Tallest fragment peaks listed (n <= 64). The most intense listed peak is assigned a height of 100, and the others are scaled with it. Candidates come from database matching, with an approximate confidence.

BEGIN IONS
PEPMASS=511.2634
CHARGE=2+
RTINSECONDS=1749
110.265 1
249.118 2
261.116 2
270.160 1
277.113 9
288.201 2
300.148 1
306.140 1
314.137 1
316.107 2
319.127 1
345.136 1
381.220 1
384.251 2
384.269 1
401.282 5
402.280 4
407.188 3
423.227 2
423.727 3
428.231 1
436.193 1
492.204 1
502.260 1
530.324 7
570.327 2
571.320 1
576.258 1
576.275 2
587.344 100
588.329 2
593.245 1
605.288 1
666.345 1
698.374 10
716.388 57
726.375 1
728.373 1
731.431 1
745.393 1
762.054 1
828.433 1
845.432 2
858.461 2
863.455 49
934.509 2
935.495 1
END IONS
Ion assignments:
ion	m/z
y(2)+	288.201
y(3)+	401.282
y(4)+	530.324
y(5)+	587.344
y(8)+	858.461
b(5)+	492.204
precursor-H2O++	502.260
Putative IDs:
1. YSPSGELIR (prob. 95%)
PTMs: none
Calculated monoisotopic mass: 1020.5240 Da
Mass error: -11.5 ppm
Intensity explained: 40%
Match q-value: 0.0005

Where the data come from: The digest was prepared with trypsin.